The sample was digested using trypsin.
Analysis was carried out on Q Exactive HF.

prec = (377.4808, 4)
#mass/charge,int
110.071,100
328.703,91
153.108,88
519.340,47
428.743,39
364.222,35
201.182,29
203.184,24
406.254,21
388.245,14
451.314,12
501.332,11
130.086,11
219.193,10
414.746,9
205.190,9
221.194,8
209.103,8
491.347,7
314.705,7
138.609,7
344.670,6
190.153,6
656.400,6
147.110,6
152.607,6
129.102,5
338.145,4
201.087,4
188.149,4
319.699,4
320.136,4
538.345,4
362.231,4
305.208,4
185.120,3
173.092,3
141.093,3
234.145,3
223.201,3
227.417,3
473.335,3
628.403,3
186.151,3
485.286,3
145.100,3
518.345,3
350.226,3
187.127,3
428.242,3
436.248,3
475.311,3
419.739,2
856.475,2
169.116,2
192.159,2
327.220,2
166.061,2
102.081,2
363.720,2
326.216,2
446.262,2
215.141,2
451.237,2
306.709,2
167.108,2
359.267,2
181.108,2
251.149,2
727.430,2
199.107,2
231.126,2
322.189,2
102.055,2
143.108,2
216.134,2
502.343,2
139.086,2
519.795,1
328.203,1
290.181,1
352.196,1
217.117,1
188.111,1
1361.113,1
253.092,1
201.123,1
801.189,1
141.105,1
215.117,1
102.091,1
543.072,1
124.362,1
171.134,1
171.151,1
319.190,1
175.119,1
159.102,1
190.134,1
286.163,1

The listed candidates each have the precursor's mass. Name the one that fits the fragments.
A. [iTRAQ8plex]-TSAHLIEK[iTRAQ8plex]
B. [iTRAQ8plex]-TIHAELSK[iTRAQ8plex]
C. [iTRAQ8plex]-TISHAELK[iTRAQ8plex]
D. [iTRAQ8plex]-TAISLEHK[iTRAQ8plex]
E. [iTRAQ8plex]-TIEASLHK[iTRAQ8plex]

It is B, [iTRAQ8plex]-TIHAELSK[iTRAQ8plex].

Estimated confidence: almost certain
What each peak is: 102.06 [imm. E], 110.07 [imm. H], 173.09 [internal AE-CO], 181.11 [internal HA-CO], 201.09 [internal AE], 201.12 [internal LS], 209.10 [internal HA], 251.15 [internal IH], 305.21 [whole tag], 319.70 [b3-H2O++], 326.22 [y3++], 328.70 [b3++], 338.15 [internal HAE], 364.22 [b4++], 406.25 [b1], 419.74 [b5-H2O++], 428.74 [b5++], 451.31 [y1], 485.29 [b6++], 491.35 [a2], 501.33 [b2-H2O], 519.34 [b2], 519.80 [b7-H2O++], 538.35 [y2], 628.40 [a3], 656.40 [b3], 727.43 [b4], 856.48 [b5]